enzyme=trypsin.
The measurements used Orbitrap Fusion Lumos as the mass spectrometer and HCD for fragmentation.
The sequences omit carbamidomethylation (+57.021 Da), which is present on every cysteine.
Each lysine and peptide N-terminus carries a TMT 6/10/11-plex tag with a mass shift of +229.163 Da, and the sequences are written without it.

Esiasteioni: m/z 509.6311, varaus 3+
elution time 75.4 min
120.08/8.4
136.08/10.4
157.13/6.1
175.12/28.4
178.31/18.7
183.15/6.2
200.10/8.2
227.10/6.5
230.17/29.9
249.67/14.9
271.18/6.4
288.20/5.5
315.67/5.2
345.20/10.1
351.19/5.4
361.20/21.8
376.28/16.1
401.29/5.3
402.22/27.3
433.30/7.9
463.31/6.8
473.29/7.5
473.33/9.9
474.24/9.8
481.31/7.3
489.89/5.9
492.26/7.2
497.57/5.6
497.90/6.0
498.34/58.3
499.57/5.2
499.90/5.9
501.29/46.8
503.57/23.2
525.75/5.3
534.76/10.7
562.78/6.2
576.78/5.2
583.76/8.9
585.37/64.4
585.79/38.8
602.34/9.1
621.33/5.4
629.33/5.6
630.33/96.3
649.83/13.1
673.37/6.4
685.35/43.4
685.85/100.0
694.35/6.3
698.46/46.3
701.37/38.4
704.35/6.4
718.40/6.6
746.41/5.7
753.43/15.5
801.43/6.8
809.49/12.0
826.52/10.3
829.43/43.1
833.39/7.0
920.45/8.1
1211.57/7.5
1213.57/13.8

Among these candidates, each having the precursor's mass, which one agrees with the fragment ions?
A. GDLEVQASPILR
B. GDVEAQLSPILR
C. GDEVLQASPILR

GDVEAQLSPILR, labeled B.

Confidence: 99%
Annotation:
b4+: 630.33
y5+: 585.37
y4+: 498.34
b3+: 501.29
y6+: 698.46
b6+: 829.43
b5+: 701.37
whole tag: 230.17
y1+: 175.12
b2+: 402.22
y4++: 249.67
y7-NH3+: 809.49
y7+: 826.52
a4+: 602.34
int(AQ): 200.10
a3+: 473.29
y4-NH3+: 481.31
a6+: 801.43
a5+: 673.37
y2-NH3+: 271.18
y2+: 288.20
y3+: 401.29